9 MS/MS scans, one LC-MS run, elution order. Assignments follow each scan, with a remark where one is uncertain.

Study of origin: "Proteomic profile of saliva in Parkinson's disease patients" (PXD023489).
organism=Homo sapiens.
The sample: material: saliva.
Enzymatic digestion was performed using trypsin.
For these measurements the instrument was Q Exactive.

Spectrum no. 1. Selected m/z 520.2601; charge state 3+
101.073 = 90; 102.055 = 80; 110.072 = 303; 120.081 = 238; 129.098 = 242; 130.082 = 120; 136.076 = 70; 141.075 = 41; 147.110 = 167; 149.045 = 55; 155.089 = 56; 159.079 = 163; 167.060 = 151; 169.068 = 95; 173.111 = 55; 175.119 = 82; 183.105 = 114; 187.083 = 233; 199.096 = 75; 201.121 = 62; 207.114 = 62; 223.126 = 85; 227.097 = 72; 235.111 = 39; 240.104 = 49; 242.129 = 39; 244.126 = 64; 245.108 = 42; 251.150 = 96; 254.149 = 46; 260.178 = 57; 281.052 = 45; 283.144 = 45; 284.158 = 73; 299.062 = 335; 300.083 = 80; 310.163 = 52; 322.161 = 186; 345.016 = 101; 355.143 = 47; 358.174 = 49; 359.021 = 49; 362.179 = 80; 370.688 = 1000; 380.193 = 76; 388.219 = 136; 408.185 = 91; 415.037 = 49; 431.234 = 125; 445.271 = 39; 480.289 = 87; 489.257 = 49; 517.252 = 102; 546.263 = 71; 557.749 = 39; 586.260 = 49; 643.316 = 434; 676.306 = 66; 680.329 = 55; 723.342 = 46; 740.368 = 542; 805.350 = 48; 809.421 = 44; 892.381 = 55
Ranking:
1. HLEHPEQQDGQLK, probability 0.90
Elemental formula: C66H103N21O23; Monoisotopic mass: 1557.7536 Da; Explained intensity: 14%; Source protein: Involucrin (IVL, P07476); Location: 509-521
Ion assignments: [(147.110, "y1"), (251.150, "b2"), (380.193, "b3"), (517.252, "b4"), (557.749, "b9^2+"), (586.260, "b10^2+"), (362.179, "b3-18"), (489.257, "a4"), (102.055, "immonium E"), (110.072, "immonium H")]

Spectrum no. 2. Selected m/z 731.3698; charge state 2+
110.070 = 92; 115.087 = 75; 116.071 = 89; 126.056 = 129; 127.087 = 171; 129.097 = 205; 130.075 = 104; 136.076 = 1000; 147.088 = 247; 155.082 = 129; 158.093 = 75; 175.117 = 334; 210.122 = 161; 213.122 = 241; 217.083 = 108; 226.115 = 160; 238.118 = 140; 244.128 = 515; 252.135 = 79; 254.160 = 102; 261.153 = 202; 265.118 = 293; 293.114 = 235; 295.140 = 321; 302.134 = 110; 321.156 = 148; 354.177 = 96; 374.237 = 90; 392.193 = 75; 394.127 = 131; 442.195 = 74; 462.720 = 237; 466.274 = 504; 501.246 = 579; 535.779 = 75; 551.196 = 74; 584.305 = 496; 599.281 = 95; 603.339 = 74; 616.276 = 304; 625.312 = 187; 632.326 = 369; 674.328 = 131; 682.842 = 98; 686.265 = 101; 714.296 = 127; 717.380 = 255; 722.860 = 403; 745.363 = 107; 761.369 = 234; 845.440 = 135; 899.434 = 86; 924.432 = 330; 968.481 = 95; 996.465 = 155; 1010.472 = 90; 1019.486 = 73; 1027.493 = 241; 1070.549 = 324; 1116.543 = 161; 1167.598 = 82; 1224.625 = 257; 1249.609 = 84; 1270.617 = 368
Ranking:
1. MGARTEVGPGPFSR, probability 0.60
Ion assignments: [(175.117, "y1"), (717.380, "y7"), (745.363, "b7"), (899.434, "b9"), (158.093, "y1-17"), (392.193, "y3-17"), (722.860, "parent-17^2+")]

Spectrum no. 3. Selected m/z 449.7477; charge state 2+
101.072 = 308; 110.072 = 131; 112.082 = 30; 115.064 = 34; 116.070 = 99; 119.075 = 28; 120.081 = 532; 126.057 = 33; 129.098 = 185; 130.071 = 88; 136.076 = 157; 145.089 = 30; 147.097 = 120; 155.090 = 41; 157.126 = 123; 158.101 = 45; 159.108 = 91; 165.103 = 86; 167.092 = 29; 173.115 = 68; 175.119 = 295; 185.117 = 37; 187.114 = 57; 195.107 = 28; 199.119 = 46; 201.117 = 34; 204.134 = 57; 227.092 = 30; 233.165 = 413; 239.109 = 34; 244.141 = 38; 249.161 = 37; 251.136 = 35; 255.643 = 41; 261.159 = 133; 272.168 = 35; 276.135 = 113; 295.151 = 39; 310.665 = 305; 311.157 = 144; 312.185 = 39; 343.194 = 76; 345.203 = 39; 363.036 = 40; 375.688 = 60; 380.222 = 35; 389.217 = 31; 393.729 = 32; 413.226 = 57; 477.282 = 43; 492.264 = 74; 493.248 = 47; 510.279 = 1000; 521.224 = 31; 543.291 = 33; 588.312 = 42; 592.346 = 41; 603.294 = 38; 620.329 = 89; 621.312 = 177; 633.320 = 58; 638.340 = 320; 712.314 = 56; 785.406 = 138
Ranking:
1. LFQPTHR, probability 0.99
Elemental formula: C41H63N13O10; Monoisotopic mass: 897.4821 Da; Explained intensity: 64%; Source protein: Lactoperoxidase (LPO, P22079); Location: 538-544
Ion assignments: [(175.119, "y1"), (413.226, "y3"), (510.279, "y4"), (255.643, "y4^2+"), (638.340, "y5"), (785.406, "y6"), (261.159, "b2"), (389.217, "b3"), (295.151, "y2-17"), (492.264, "y4-18"), (493.248, "y4-17"), (620.329, "y5-18"), (621.312, "y5-17"), (310.665, "y5-18^2+"), (311.157, "y5-17^2+"), (233.165, "a2"), (276.135, "internal FQ"), (101.072, "immonium Q"), (110.072, "immonium H"), (120.081, "immonium F")]

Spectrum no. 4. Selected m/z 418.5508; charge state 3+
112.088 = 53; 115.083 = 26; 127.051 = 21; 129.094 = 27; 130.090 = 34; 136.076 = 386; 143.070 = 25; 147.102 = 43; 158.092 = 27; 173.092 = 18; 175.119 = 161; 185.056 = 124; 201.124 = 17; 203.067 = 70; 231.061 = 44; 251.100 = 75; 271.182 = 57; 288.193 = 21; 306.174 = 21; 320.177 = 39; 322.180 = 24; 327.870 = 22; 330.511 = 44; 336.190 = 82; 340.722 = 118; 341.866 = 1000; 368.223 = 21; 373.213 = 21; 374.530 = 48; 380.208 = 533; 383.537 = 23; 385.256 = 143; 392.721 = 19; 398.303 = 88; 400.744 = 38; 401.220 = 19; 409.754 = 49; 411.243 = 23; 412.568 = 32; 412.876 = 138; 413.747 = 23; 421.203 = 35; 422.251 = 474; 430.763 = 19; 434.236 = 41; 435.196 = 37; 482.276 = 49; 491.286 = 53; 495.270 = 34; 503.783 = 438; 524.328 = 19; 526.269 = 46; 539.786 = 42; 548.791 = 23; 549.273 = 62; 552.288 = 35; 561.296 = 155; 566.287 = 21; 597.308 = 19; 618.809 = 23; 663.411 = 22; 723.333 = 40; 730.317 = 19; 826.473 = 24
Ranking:
1. DDYYRRPLR, probability 0.98
Elemental formula: C55H84N18O16; Monoisotopic mass: 1252.6313 Da; Explained intensity: 70%; Source protein: Cystatin-SN (CST1, P01037); Location: 61-69
Ion assignments: [(175.119, "y1"), (385.256, "y3"), (271.182, "y4^2+"), (430.763, "y6^2+"), (341.866, "y7^3+"), (380.208, "y8^3+"), (231.061, "b2"), (435.196, "b6^2+"), (158.092, "y1-17"), (524.328, "y4-17"), (340.722, "y5-17^2+"), (422.251, "y6-17^2+"), (503.783, "y7-17^2+"), (561.296, "y8-17^2+"), (203.067, "a2"), (412.876, "parent-17^3+"), (112.088, "immonium R-17"), (136.076, "immonium Y")]

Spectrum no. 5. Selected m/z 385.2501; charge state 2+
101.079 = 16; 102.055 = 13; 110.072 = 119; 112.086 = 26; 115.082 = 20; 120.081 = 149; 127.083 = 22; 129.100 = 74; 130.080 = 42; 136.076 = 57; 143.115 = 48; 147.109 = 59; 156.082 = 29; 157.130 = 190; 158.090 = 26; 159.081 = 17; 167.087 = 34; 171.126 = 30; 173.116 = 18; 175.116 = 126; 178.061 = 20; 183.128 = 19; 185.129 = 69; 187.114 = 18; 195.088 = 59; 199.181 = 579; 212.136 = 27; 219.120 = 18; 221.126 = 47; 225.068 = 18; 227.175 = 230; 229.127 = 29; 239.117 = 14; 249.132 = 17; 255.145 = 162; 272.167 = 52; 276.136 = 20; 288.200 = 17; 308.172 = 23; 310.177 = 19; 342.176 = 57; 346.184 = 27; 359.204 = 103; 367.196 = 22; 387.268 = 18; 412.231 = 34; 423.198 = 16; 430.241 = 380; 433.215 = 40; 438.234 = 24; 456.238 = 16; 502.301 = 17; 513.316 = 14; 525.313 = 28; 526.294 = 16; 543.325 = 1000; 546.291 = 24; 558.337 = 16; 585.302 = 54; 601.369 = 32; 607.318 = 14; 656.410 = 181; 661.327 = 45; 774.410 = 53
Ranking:
1. LLLASPR, probability 0.95
Elemental formula: C35H64N10O9; Monoisotopic mass: 768.4858 Da; Explained intensity: 63%
Ion assignments: [(175.116, "y1"), (359.204, "y3"), (430.241, "y4"), (543.325, "y5"), (656.410, "y6"), (227.175, "b2"), (158.090, "y1-17"), (255.145, "y2-17"), (342.176, "y3-17"), (412.231, "y4-18"), (525.313, "y5-18"), (526.294, "y5-17"), (199.181, "a2"), (185.129, "internal LA"), (112.086, "immonium R-17")]

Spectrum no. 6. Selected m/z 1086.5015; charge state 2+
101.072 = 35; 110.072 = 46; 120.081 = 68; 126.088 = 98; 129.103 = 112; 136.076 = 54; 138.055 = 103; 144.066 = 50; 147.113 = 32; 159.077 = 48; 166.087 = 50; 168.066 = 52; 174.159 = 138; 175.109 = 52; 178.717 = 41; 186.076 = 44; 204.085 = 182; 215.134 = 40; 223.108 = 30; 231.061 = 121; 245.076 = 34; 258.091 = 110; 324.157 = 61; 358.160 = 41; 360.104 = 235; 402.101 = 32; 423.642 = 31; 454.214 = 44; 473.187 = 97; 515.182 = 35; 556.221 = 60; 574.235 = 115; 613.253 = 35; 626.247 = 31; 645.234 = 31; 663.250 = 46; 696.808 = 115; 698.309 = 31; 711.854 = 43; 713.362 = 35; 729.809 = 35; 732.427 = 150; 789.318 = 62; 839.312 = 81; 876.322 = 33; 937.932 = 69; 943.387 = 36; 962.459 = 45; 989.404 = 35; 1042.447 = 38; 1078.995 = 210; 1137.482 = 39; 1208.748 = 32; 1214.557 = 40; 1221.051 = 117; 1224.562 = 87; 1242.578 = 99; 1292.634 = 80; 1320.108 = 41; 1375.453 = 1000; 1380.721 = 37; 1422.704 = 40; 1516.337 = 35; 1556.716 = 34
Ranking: unknown

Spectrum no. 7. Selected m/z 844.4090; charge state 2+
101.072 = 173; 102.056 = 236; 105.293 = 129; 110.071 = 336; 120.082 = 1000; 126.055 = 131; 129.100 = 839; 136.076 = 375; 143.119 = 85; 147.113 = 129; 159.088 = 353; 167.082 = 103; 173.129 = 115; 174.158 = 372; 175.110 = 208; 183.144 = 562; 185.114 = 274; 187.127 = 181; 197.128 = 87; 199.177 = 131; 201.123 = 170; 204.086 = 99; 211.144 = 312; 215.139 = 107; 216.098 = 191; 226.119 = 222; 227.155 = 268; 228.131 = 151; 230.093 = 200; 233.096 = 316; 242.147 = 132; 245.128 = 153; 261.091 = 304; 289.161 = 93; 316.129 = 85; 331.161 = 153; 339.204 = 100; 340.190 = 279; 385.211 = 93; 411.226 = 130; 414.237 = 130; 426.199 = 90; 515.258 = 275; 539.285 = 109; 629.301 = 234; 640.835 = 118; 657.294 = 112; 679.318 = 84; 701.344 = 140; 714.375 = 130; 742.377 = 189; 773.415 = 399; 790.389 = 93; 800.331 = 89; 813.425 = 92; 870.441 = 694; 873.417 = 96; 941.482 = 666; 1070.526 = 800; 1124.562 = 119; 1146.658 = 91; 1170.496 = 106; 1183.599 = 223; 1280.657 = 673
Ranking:
1. EMFPIEAGAINPENR, probability 0.99
Elemental formula: C73H114N20O24S; Monoisotopic mass: 1686.8036 Da; Explained intensity: 43%
Ion assignments: [(289.161, "y2"), (515.258, "y4"), (629.301, "y5"), (742.377, "y6"), (813.425, "y7"), (870.441, "y8"), (941.482, "y9"), (1070.526, "y10"), (1183.599, "y11"), (1280.657, "y12"), (640.835, "y12^2+"), (714.375, "y13^2+"), (261.091, "b2"), (102.056, "a1"), (233.096, "a2"), (340.190, "internal PIE"), (411.226, "internal PIEA"), (539.285, "internal PIEAGA"), (120.082, "immonium F")]

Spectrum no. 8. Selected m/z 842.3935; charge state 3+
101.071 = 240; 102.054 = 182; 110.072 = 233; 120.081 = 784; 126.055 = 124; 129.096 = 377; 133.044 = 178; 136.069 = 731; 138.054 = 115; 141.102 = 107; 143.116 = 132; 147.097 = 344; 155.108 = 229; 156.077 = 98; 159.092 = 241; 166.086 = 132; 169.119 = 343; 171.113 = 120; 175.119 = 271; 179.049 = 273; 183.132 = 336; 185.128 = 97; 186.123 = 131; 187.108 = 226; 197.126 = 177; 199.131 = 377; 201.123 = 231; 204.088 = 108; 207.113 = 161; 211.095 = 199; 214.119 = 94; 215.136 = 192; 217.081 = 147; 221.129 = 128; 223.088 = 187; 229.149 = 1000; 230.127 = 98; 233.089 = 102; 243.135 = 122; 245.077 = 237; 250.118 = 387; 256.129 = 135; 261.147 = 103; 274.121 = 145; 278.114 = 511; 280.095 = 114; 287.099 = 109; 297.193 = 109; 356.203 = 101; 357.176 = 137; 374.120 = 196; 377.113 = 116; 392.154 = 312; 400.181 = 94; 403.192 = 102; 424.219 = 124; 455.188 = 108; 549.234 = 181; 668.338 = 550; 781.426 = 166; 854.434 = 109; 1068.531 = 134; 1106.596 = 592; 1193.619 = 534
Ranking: no confident match

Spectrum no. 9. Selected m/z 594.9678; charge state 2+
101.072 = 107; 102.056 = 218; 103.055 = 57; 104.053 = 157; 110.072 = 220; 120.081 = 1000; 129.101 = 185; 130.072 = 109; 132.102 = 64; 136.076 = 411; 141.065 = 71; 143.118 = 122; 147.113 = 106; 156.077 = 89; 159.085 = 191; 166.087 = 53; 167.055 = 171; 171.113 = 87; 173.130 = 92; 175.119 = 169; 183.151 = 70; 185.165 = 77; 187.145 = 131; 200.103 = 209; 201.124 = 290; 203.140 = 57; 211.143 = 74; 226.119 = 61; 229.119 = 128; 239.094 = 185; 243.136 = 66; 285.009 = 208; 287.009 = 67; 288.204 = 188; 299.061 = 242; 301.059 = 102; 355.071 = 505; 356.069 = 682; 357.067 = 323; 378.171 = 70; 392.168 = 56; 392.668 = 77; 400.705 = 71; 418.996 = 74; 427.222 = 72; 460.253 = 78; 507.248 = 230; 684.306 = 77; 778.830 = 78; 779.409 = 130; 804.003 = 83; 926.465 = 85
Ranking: no reliable match